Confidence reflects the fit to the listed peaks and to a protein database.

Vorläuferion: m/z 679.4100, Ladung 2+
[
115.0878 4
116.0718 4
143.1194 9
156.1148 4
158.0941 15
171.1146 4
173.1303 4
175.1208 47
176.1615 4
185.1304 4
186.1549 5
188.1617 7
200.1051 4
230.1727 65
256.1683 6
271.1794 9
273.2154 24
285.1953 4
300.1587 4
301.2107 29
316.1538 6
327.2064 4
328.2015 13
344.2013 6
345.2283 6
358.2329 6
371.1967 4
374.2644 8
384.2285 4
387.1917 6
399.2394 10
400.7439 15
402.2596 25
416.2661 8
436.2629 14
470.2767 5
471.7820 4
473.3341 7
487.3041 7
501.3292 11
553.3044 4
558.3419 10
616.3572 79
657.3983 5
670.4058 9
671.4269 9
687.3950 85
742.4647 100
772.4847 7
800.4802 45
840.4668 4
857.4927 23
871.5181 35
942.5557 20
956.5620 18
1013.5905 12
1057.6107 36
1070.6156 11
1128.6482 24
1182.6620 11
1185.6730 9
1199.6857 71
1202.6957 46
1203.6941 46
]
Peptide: (tmt)-ATVDALAAAGLR
P(correct): 99%
Other candidates: none in contention
Modified residues: a TMT 6/10/11-plex tag on the N-terminus
Elemental formula: C56[13C]4H105N16[15N]O18
Calculated mass: 1356.7928 Da
Precursor mass error: +9.3 ppm
Matched intensity: 74%
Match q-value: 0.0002
Observed mass: 1356.805 Da
Residues whose order the peaks leave open: none
Annotated peaks: 175.1208 = y1 +R, 345.2283 = y3 +GL, 416.2661 = y4 +A, 487.3041 = y5 +A, 558.3419 = y6 +A, 671.4269 = y7 +L, 742.4647 = y8 +A, 857.4927 = y9 +D, 956.5620 = y10 +V, 1057.6107 = y11 +T, 301.2107 = b1 +(tmt)-A, 402.2596 = b2 +T, 501.3292 = b3 +V, 616.3572 = b4 +D, 687.3950 = b5 +A, 800.4802 = b6 +L, 871.5181 = b7 +A, 942.5557 = b8 +A, 1013.5905 = b9 +A, 1070.6156 = b10 +G, 158.0941 = y1-NH3, 271.1794 = y2-NH3, 328.2015 = y3-NH3, 399.2394 = y4-NH3, 470.2767 = y5-NH3, 840.4668 = y9-NH3, 273.2154 = a1, 374.2644 = a2, 473.3341 = a3, 772.4847 = a6, 670.4058 = parent-H2O²⁺, 143.1194 = int. GL-CO, 171.1146 = int. GL, 185.1304 = int. AL, 200.1051 = int. AAG, 256.1683 = int. ALA, 300.1587 = int. DAL, 316.1538 = int. TVD, 327.2064 = int. ALAA, 371.1967 = int. DALA, 387.1917 = int. TVDA, 230.1727 = cleaved tag

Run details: This one is from Desulfitobacterium hafniense DCB-2. Sample details: strain: DCB-2; material: cells; extract: OFF-Gel peptide fraction; fraction: 07. Digestion enzyme: trypsin. Spectra were recorded on Orbitrap Fusion Lumos using HCD fragmentation.